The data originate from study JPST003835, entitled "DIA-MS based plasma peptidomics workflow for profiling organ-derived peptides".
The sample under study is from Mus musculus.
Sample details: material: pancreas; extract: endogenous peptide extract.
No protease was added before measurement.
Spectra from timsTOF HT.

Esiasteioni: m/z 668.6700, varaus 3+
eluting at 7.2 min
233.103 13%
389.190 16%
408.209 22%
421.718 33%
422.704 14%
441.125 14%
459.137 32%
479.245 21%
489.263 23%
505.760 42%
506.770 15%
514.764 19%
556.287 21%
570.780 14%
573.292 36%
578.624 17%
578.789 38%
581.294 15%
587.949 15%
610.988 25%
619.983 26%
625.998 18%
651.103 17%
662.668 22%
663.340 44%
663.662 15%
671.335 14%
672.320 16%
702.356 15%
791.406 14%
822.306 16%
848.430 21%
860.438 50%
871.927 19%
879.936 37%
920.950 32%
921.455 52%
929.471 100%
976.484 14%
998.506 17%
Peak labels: 663.340 = y_6 | 791.406 = y_7 +Q | 848.430 = y_8 +G | 976.484 = y_9 +Q | 860.438 = b_8 | 479.245 = b_9²⁺ +P | 514.764 = b_10²⁺ +A | 578.789 = b_11²⁺ +Q | 671.335 = b_13²⁺ +GQ | 879.936 = b_17²⁺ | 929.471 = b_18²⁺ +V | 421.718 = b_8-H2O²⁺ | 505.760 = b_10-H2O²⁺ | 920.950 = b_18-NH3²⁺ | 662.668 = precursor-H2O³⁺ | 921.455 = b_18-NH3²⁺ M+1
Call: QGKKSEMAPAQGQKASMVQ - 0.90
Chemical formula: C82H142N26O28S2 | Precursor error: -2.3 ppm | Intensity explained: 55% | Bond coverage: 8 of 18 | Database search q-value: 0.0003 | Protein: Ribosome-binding protein 1 (Rrbp1, Q99PL5) | Organism: Mus musculus | Order taken from the database: Q1-A8, K14-M17